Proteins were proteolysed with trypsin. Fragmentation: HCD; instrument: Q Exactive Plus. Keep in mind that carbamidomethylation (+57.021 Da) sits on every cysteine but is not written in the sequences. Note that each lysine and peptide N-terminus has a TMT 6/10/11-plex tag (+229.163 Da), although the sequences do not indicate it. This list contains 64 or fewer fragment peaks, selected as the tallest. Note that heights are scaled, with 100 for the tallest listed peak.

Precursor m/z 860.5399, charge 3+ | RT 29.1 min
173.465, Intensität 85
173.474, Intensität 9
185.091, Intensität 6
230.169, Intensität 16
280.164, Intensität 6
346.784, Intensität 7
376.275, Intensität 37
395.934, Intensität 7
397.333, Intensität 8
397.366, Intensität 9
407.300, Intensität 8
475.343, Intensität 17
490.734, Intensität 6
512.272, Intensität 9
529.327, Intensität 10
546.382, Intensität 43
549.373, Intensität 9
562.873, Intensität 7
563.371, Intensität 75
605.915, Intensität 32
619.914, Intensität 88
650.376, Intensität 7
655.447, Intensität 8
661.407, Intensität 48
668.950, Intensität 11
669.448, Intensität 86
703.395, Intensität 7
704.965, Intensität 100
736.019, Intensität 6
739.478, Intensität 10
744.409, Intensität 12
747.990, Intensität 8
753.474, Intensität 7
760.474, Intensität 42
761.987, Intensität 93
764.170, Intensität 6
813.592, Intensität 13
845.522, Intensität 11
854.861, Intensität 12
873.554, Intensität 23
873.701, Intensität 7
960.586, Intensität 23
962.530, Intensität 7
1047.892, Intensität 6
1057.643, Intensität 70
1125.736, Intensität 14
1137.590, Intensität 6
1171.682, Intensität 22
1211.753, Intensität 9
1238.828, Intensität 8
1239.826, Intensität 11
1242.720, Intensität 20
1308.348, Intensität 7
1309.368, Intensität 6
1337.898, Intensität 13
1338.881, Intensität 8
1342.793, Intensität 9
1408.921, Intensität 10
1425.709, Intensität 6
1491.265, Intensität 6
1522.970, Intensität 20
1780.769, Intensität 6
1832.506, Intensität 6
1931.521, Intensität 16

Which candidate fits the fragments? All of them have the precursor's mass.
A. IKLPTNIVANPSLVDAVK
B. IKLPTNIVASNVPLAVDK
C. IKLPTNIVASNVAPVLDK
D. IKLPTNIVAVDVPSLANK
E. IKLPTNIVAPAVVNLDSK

Result: A, IKLPTNIVANPSLVDAVK. Tally of matched b and y ions: 23 for A, 14 for B, 13 for C, 13 for D and 13 for E.

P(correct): 0.99
Identified fragments: 185.091 internal-PS, 230.169 tag ion, 376.275 y1, 407.300 b3^2, 475.343 y2, 512.272 internal-PSLVD, 529.327 y8^2, 546.382 y3, 563.371 b6^2, 619.914 b7^2, 661.407 y4, 669.448 b8^2, 704.965 b9^2, 753.474 b10-NH3^2, 760.474 y5, 761.987 b10^2, 813.592 b3, 845.522 b12-NH3^2, 854.861 precursor-NH3^3, 873.554 y6, 960.586 y7, 1057.643 y8, 1125.736 b6, 1171.682 y9, 1238.828 b7, 1239.826 b7 iso1, 1242.720 y10, 1337.898 b8, 1408.921 b9, 1522.970 b10